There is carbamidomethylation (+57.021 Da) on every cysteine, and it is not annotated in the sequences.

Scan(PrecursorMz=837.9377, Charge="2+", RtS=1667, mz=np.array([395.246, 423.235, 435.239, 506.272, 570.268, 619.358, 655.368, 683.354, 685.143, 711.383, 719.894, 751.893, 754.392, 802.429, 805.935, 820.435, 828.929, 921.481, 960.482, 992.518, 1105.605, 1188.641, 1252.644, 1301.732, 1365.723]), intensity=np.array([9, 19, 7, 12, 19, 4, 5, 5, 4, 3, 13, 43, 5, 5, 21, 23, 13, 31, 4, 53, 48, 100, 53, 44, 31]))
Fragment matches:
435.239 y3
506.272 y4
820.435 y8
921.481 y9
992.518 y10
1105.605 y11
1252.644 y12
1365.723 y13
751.893 y14++
802.429 y15++
423.235 b4
570.268 b5
683.354 b6
754.392 b7
1188.641 y12-CH4SO
1301.732 y13-CH4SO
719.894 y14-CH4SO++
619.358 b6-CH4SO
805.935 precursor-CH4SO++
828.929 precursor-H2O++
Peptide call: ATHIM(ox)IATGTGVAPYR
Chance of being right: 99%
Modifications: oxidation on M5
Chemical formula: C73H119N21O22S
Theoretical neutral mass: 1673.8559 Da
Precursor error: +2.9 ppm
Intensity explained: 96%
Cleavages seen: 10 of 15
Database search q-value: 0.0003
Observed mass: 1673.861 Da

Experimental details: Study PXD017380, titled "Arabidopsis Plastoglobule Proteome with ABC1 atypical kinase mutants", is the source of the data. The biological material was derived from Arabidopsis thaliana. Conditions of this sample: strain: Col-0; time: 2.5 weeks growth; medium: soil, 16 hour photoperiod. Peptides were produced with trypsin as the protease. These spectra were measured on Q Exactive.